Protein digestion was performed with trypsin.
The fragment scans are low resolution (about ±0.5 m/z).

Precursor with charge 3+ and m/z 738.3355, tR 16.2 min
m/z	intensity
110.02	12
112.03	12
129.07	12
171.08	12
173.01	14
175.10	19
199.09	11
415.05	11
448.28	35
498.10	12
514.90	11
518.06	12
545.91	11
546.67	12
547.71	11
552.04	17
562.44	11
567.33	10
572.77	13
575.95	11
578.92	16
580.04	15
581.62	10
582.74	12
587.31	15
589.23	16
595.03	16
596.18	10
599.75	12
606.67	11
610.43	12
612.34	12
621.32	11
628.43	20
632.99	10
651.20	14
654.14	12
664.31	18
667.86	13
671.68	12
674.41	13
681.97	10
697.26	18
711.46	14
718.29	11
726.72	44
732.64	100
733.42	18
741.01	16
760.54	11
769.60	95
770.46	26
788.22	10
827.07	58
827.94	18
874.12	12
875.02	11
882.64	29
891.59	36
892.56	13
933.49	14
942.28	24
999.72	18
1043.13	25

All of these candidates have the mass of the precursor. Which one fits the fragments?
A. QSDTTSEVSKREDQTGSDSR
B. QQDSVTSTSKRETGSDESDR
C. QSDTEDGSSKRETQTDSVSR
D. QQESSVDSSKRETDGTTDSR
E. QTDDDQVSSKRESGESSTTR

QSDTEDGSSKRETQTDSVSR, candidate C. Matched fragment ions of the b and y series: 11 for A, 7 for B, 16 for C, 5 for D and 3 for E.

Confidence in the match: 0.99
Explained peaks:
175.10: y1
199.09: b2-NH3
448.28: y4
654.14: y11^2
664.31: y6
697.26: y12^2
711.46: b13^2
732.64: prec-H2O^3
741.01: y13^2
769.60: y14^2
827.07: y15^2
891.59: y16^2
942.28: y17^2
999.72: y18^2
1043.13: y19^2